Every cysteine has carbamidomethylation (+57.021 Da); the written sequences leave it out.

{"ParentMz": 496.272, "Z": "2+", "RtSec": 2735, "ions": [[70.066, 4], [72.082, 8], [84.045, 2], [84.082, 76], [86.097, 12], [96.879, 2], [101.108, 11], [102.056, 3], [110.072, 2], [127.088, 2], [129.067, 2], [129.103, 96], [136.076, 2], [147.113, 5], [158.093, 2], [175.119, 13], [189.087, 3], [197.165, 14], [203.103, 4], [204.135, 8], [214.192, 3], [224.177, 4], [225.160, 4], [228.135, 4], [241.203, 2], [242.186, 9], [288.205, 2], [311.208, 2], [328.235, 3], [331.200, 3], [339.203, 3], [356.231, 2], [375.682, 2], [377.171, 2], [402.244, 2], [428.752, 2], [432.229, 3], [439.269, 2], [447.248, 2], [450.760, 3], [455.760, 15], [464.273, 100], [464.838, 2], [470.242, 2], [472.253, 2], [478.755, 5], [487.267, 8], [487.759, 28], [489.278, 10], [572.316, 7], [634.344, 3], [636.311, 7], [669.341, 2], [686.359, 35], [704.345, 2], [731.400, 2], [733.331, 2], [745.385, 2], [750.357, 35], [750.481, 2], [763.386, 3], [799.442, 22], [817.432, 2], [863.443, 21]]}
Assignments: imm K-NH3 84.08; imm L/I 86.10; a1 101.11; y1-NH3 158.09; y1 175.12; a2 214.19; b2-H2O 224.18; b2-NH3 225.16; b2 242.19; y2 288.21; a3 328.24; b3-NH3 339.20; b3 356.23; y6^2 375.68; y3 402.24; y7^2 432.23; b4-CH4SO 439.27; p-CH4SO^2 464.27; y4-NH3 472.25; p-H2O^2 487.27; p-NH3^2 487.76; y4 489.28; y5-CH4SO 572.32; y5 636.31; y6-CH4SO 686.36; b6 704.35; y6-NH3 733.33; y6 750.36; y7-CH4SO 799.44; b7 817.43; y7 863.44
Proposed sequence: KLNM(+15.99)SNIR
Estimated confidence: 99%
Molecular formula: C40H74N14O13S | Calculated monoisotopic mass: 990.5280 Da | Backbone bonds with an ion: 7 of 7 | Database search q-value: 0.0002 | Source protein: RNA polymerase-associated protein RTF1 (RTF1, P53064) | Protein's organism: Saccharomyces cerevisiae | Order not shown by the fragments: none

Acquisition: Source species: Saccharomyces cerevisiae. Conditions of this sample: treatment: anti-FLAG pull-down (bait Xrn1-FLAG); extract: SDS-PAGE in-gel tryptic digest. The protein sample was treated with trypsin for digestion. Instrument: Q Exactive; fragmentation: HCD.